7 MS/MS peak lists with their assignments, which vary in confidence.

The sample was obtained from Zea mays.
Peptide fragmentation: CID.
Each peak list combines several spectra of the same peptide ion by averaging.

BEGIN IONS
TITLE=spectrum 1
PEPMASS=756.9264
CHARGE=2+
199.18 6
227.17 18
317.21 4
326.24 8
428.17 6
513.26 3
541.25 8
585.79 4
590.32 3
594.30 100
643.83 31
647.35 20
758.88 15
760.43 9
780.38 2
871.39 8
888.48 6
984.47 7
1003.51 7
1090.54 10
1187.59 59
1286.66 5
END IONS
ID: LLVPSDQIGC[Carbamidomethyl]ILGK (99%)
Backbone bonds with an ion: 9 of 13
Ions assigned: y3 +LGK at 317.21 | y5 +C[Carbamidomethyl]I at 590.32 | y6 +G at 647.35 | y7 +I at 760.43 | y8 +Q at 888.48 | y9 +D at 1003.51 | y10 +S at 1090.54 | y11 +P at 1187.59 | y11(2+) at 594.30 | y12 +V at 1286.66 | y12(2+) at 643.83 | b2 +LL at 227.17 | b3 +V at 326.24 | y11-NH3(2+) at 585.79 | a2 at 199.18 | internal PSDQ at 428.17 | internal PSDQI at 541.25

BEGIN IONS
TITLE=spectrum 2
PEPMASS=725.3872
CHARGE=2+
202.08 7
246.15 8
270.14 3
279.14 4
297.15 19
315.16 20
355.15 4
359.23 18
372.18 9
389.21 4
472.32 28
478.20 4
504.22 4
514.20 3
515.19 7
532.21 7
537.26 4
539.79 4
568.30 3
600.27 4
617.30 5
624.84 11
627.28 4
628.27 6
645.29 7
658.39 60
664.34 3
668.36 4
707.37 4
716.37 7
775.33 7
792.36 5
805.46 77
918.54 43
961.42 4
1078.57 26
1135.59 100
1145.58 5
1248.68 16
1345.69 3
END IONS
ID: NSIGC[Carbamidomethyl]LFWLLAR (99%)
Backbone bonds with an ion: 10 of 11
Ions assigned: y2 +AR at 246.15 | y3 +L at 359.23 | y4 +L at 472.32 | y5 +W at 658.39 | y6 +F at 805.46 | y7 +L at 918.54 | y8 +C[Carbamidomethyl] at 1078.57 | y8(2+) at 539.79 | y9 +G at 1135.59 | y9(2+) at 568.30 | y10 +I at 1248.68 | y10(2+) at 624.84 | y11(2+) +S at 668.36 | b2 +NS at 202.08 | b3 +I at 315.16 | b4 +G at 372.18 | b5 +C[Carbamidomethyl] at 532.21 | b6 +L at 645.29 | b7 +F at 792.36 | b3-H2O at 297.15 | b4-NH3 at 355.15 | b5-H2O at 514.20 | b5-NH3 at 515.19 | b6-H2O at 627.28 | b6-NH3 at 628.27 | b7-NH3 at 775.33 | b8-NH3 at 961.42 | a5 at 504.22 | a6 at 617.30 | prec-H2O(2+) at 716.37 | internal GC[Carbamidomethyl]LF at 478.20

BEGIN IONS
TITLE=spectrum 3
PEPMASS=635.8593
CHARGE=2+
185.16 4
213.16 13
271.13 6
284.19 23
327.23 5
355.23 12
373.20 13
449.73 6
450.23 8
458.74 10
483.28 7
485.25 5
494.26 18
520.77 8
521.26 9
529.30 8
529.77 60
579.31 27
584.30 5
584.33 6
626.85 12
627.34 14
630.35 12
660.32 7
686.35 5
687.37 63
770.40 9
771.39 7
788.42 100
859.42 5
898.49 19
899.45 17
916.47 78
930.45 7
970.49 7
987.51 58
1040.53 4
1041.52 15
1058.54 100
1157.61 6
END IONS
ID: LVAAQTGTRPEK (99%)
Backbone bonds with an ion: 9 of 11
Ions assigned: y3 +PEK at 373.20 | y4 +R at 529.30 | y5 +T at 630.35 | y6 +G at 687.37 | y7 +T at 788.42 | y8 +Q at 916.47 | y8(2+) at 458.74 | y9 +A at 987.51 | y9(2+) at 494.26 | y10 +A at 1058.54 | y10(2+) at 529.77 | y11 +V at 1157.61 | y11(2+) at 579.31 | b2 +LV at 213.16 | b3 +A at 284.19 | b4 +A at 355.23 | b5 +Q at 483.28 | b6 +T at 584.33 | b9 +GTR at 898.49 | y7-H2O at 770.40 | y7-NH3 at 771.39 | y8-NH3 at 899.45 | y8-H2O(2+) at 449.73 | y8-NH3(2+) at 450.23 | y9-NH3 at 970.49 | y9-H2O(2+) at 485.25 | y10-H2O at 1040.53 | y10-NH3 at 1041.52 | y10-H2O(2+) at 520.77 | y10-NH3(2+) at 521.26 | a2 at 185.16 | a4 at 327.23 | prec-H2O(2+) at 626.85 | prec-NH3(2+) at 627.34 | internal AAQ at 271.13

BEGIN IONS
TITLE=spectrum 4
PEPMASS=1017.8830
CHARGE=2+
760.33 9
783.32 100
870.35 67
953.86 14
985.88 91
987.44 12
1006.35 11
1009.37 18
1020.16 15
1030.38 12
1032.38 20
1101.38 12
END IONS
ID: M[Oxidation]GFDDM[Oxidation]YLC[Carbamidomethyl]SPGGM[Oxidation]YDK (60%) or anything else (40%)
Ions assigned: y7 at 783.32 | y8 +S at 870.35 | y9 +C[Carbamidomethyl] at 1030.38 | prec-CH4SO(2+) at 985.88 | prec-NH3(2+) at 1009.37

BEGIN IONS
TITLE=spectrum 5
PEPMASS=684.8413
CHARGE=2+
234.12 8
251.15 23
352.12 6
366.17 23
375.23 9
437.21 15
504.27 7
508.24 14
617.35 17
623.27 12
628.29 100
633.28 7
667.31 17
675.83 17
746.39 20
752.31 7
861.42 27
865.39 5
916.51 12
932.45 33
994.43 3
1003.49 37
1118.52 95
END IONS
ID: LHDAADEIESLR (99%)
Backbone bonds with an ion: 9 of 11
Ions assigned: y3 +SLR at 375.23 | y4 +E at 504.27 | y5 +I at 617.35 | y6 +E at 746.39 | y7 +D at 861.42 | y8 +A at 932.45 | y9 +A at 1003.49 | y10 +D at 1118.52 | y11(2+) +H at 628.29 | b2 +LH at 251.15 | b3 +D at 366.17 | b4 +A at 437.21 | b5 +A at 508.24 | b6 +D at 623.27 | b7 +E at 752.31 | b8 +I at 865.39 | b9 +E at 994.43 | prec-H2O(2+) at 675.83

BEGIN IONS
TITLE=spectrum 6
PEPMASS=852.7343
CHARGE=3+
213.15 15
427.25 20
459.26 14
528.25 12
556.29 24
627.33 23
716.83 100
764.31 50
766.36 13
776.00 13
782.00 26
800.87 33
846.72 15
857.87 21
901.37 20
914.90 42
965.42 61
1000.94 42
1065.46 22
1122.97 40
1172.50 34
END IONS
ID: LVVDEATNDDNSVVALHPDTM[Oxidation]ER (90%)
Backbone bonds with an ion: 9 of 22
Ions assigned: y6 at 764.31 | y7 +H at 901.37 | y15(2+) at 857.87 | y16(2+) +N at 914.90 | y17(2+) +T at 965.42 | y18(2+) +A at 1000.94 | y19(2+) +E at 1065.46 | y20(2+) +D at 1122.97 | y21(2+) +V at 1172.50 | y21(3+) at 782.00 | b2 +LV at 213.15 | b4 +VD at 427.25 | b5 +E at 556.29 | b6 +A at 627.33 | prec-H2O(3+) at 846.72

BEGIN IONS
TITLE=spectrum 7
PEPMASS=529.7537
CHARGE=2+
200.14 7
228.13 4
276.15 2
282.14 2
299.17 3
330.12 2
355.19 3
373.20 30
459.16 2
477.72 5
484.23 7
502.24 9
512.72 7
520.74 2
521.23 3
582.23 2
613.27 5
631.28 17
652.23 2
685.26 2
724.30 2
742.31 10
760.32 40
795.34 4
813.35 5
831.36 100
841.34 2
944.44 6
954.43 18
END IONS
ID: NLAEEEPEK (99%)
Backbone bonds with an ion: 7 of 8
Ions assigned: y2 +EK at 276.15 | y3 +P at 373.20 | y4 +E at 502.24 | y5 +E at 631.28 | y6 +E at 760.32 | y7 +A at 831.36 | y8 +L at 944.44 | b2 +NL at 228.13 | b3 +A at 299.17 | y3-H2O at 355.19 | y4-H2O at 484.23 | y5-H2O at 613.27 | y6-H2O at 742.31 | y7-H2O at 813.35 | b3-NH3 at 282.14 | a2 at 200.14 | prec-H2O(2+) at 520.74 | prec-NH3(2+) at 521.23 | internal AEE at 330.12 | internal AEEE at 459.16